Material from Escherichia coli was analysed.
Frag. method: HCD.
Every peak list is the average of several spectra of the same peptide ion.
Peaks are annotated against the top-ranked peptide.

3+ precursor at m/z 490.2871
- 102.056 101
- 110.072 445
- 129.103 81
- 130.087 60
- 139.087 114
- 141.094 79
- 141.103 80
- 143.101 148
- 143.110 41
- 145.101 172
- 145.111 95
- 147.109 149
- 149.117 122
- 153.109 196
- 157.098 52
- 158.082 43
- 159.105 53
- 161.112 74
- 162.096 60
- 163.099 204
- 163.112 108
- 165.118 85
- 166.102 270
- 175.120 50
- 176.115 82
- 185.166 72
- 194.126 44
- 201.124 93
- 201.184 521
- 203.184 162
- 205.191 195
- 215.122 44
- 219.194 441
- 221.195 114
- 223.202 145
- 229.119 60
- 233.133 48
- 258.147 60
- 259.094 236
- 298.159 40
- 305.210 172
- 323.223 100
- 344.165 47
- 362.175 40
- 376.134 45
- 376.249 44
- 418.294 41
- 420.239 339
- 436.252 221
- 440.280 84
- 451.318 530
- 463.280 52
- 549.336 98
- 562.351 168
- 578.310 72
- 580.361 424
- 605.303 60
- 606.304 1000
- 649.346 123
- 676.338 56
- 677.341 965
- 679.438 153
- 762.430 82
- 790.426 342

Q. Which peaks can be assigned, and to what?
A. 451.318 -> y1; 580.361 -> y2; 420.239 -> b1; 606.304 -> b3; 677.341 -> b4; 790.426 -> b5; 562.351 -> y2-18; 463.280 -> a2; 578.310 -> a3; 649.346 -> a4; 762.430 -> a5; 102.056 -> immonium E; 305.210 -> intact tag

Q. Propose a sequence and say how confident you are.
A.
1. (itraq8)-DADALVEK(itraq8) [99%]

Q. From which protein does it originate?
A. Probable pyruvate-flavodoxin oxidoreductase (ydbK, P52647), residues 948 to 955.

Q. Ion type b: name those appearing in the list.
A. b1, b3, b4 and b5.